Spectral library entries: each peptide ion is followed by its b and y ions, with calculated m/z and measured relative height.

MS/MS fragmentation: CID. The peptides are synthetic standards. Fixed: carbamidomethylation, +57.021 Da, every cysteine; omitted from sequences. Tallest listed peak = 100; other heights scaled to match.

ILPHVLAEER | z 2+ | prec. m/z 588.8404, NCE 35
175.119 1 y1
227.175 2 b2
304.162 5 y2
309.166 1 y5 2+
324.228 1 b3
337.223 1 b6 2+
427.230 6 y7 2+
433.204 2 y3
437.263 1 b8 2+
461.287 1 b4
475.756 100 y8 2+
504.241 3 y4
532.298 4 y9 2+
560.355 3 b5
617.325 9 y5
673.440 1 b6
716.394 11 y6
744.477 1 b7
853.453 2 y7
873.519 3 b8
950.505 13 y8
1002.562 1 b9
1063.589 1 y9

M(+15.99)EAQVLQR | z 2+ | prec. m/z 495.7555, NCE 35
175.119 16 y1
258.169 1 y4 2+
277.085 40 b2
303.178 46 y2
322.198 1 y5 2+
348.122 49 b3
357.716 3 y6 2+
416.262 90 y3
422.238 4 y7 2+
476.181 29 b4
515.330 53 y4
575.249 36 b5
643.389 86 y5
688.333 21 b6
714.426 100 y6
816.392 16 b7
843.468 8 y7

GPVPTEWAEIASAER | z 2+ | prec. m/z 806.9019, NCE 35
254.150 1 b3
304.162 1 y2
351.203 1 b4
375.199 2 y3
388.201 1 y7 2+
452.250 1 b5
462.231 9 y4
533.268 9 y5
581.280 3 y10 2+
581.293 3 b6
631.804 1 y11 2+
646.352 6 y6
680.331 100 y12 2+
729.865 5 y13 2+
767.372 3 b7
775.394 9 y7
778.391 1 y14 2+
838.409 2 b8
846.432 13 y8
967.452 2 b9
1032.511 16 y9
1080.536 3 b10
1151.573 3 b11
1161.553 6 y10
1238.605 1 b12
1262.601 3 y11
1309.642 1 b13
1359.654 27 y12
1438.685 1 b14
1458.722 1 y13

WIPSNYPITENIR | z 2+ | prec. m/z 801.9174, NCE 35
288.203 1 y2
300.171 1 b2
397.223 1 b3
402.246 1 y3
421.740 1 y7 2+
484.255 1 b4
503.272 1 y8 2+
531.289 1 y4
560.293 1 y9 2+
598.298 1 b5
603.809 1 y10 2+
632.336 1 y5
652.336 100 y11 2+
708.878 1 y12 2+
745.420 1 y6
761.362 2 b6
842.473 9 y7
858.414 1 b7
971.499 1 b8
1005.536 2 y8
1072.546 1 b9
1119.579 1 y9
1201.589 1 b10
1206.611 1 y10
1303.664 10 y11
1315.632 1 b11
1416.748 1 y12
1428.716 1 b12

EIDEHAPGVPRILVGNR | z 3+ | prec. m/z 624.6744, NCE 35
175.119 1 y1
243.134 1 b2
289.162 1 y2
336.214 1 y6 2+
346.183 1 y3
348.153 1 b6 2+
358.161 2 b3
396.680 1 b7 2+
414.264 1 y7 2+
425.190 1 b8 2+
445.252 2 y4
462.791 46 y8 2+
487.203 2 b4
512.325 4 y9 2+
523.251 2 b10 2+
540.835 6 y10 2+
558.336 3 y5
589.362 100 y11 2+
601.302 2 b11 2+
624.262 1 b5
624.880 8 y12 2+
671.420 4 y6
693.410 58 y13 2+
695.299 21 b6
714.386 2 b13 2+
757.931 28 y14 2+
792.352 1 b7
792.431 1 b15 2+
815.445 43 y15 2+
827.521 1 y7
871.987 3 y16 2+
924.574 1 y8
948.442 3 b9
1023.642 1 y9
1045.495 1 b10
1080.664 1 y10
1177.716 1 y11
1314.680 1 b12

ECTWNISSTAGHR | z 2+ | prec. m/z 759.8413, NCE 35
290.081 3 b2
312.178 3 y2
358.178 1 y7 2+
369.199 9 y3
391.128 2 b3
414.720 1 y8 2+
440.236 8 y4
471.741 1 y9 2+
541.284 17 y5
564.781 4 y10 2+
577.208 2 b4
615.305 14 y11 2+
628.316 25 y6
691.250 10 b5
695.320 24 y12 2+
715.348 100 y7
804.334 8 b6
828.432 26 y8
891.367 4 b7
942.475 28 y9
978.399 1 b8
1079.446 1 b9
1128.554 11 y10
1150.483 1 b10
1207.505 1 b11
1229.602 8 y11
1344.564 5 b12

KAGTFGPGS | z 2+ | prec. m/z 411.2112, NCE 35
163.071 1 y2
200.139 13 b2
253.142 2 b5 2+
257.161 7 b3
260.124 65 y3
317.146 68 y4
330.179 11 b7 2+
358.208 70 b4
358.690 70 b8 2+
464.214 41 y5
505.277 73 b5
562.298 100 b6
565.262 13 y6
622.283 27 y7
659.351 3 b7
693.320 4 y8
716.373 67 b8

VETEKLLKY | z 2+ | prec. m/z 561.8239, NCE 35
182.081 10 y1
229.118 26 b2
294.155 1 b5 2+
310.176 22 y2
330.166 4 b3
397.245 2 y6 2+
407.239 2 b7 2+
423.260 6 y3
447.768 38 y7 2+
459.209 4 b4
471.287 100 b8 2+
512.290 14 y8 2+
536.344 8 y4
587.304 3 b5
664.439 14 y5
700.388 11 b6
793.482 7 y6
813.472 53 b7
894.529 49 y7
941.567 11 b8
1023.572 3 y8

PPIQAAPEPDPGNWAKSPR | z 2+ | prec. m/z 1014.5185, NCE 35
308.197 5 b3
359.204 5 y3
436.255 29 b4
487.299 4 y4
506.770 2 y9 2+
507.293 23 b5
558.336 8 y5
564.283 1 y10 2+
578.330 76 b6
675.382 3 b7
677.331 1 y12 2+
725.857 3 y13 2+
744.415 11 y6
761.376 1 y14 2+
796.894 2 y15 2+
804.425 46 b8
858.458 4 y7
860.924 2 y16 2+
878.936 2 b17 2+
901.478 3 b9
915.480 4 y8
917.466 7 y17 2+
927.463 2 b18 2+
965.992 9 y18 2+
1012.532 1 y9
1016.505 2 b10
1113.557 1 b11
1127.559 2 y10
1170.579 1 b12
1224.612 40 y11
1284.622 3 b13
1353.655 2 y12
1450.707 100 y13
1470.701 1 b14
1521.745 20 y14
1541.738 2 b15
1592.782 10 y15
1669.833 7 b16
1720.840 5 y16
1756.865 3 b17
1833.924 1 y17
1853.918 1 b18

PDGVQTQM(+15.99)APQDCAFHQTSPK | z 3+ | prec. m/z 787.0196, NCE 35
244.166 6 y2
270.108 10 b3
331.198 5 y3
349.185 4 y6 2+
369.177 17 b4
422.719 4 y7 2+
432.245 6 y4
458.238 2 y8 2+
497.235 17 b5
538.253 18 y9 2+
560.304 14 y5
595.767 9 y10 2+
598.283 4 b6
697.363 19 y6
708.322 100 y12 2+
726.342 9 b7
743.841 33 y13 2+
817.359 38 y14 2+
844.431 15 y7
873.377 22 b8
881.388 16 y15 2+
900.377 23 b16 2+
915.468 9 y8
931.912 83 y16 2+
944.414 20 b9
964.407 13 b17 2+
995.941 47 y17 2+
1014.931 7 b18 2+
1041.467 4 b10
1045.475 12 y18 2+
1058.447 12 b19 2+
1073.986 39 y19 2+
1075.499 26 y9
1131.499 13 y20 2+
1169.526 1 b11
1190.526 10 y10
1284.552 10 b12
1318.584 1 y11
1415.637 11 y12
1444.583 1 b13
1486.674 2 y13
1515.620 1 b14
1633.710 1 y14
1662.689 1 b15
1799.748 1 b16

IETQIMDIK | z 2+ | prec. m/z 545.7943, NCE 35
243.134 13 b2
260.197 31 y2
344.182 4 b3
424.731 77 y7 2+
472.240 37 b4
489.252 73 y8 2+
506.264 100 y4
585.324 14 b5
619.348 6 y5
831.392 78 b7
848.455 40 y7
944.476 18 b8

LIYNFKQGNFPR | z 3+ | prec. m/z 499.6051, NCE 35
175.119 1 y1
210.124 1 y3 2+
227.175 100 b2
267.145 1 y4 2+
272.172 8 y2
295.656 1 y5 2+
359.685 5 y6 2+
390.226 13 b6 2+
390.239 13 b3
419.240 13 y3
423.733 15 y7 2+
454.255 4 b7 2+
482.766 4 b8 2+
497.267 1 y8 2+
504.282 1 b4
533.283 7 y4
539.788 3 b9 2+
554.288 95 y9 2+
590.305 18 y5
613.322 6 b10 2+
651.350 7 b5
692.362 62 y11 2+
718.363 17 y6
779.445 8 b6
846.458 1 y7
907.504 1 b7
964.525 1 b8
993.526 1 y8
1078.568 1 b9
1107.569 1 y9

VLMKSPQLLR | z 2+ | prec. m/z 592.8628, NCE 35
175.119 10 y1
213.160 21 b2
280.167 1 b5 2+
288.203 7 y2
344.200 22 b3
357.219 9 y6 2+
392.723 4 b7 2+
401.287 10 y3
421.266 11 y7 2+
449.265 5 b8 2+
472.295 22 b4
486.787 30 y8 2+
505.807 5 b9 2+
529.346 35 y4
543.329 11 y9 2+
559.327 24 b5
626.398 55 y5
656.380 3 b6
713.430 100 y6
784.439 3 b7
841.525 24 y7
897.523 7 b8
972.566 13 y8
1010.607 1 b9
1085.650 1 y9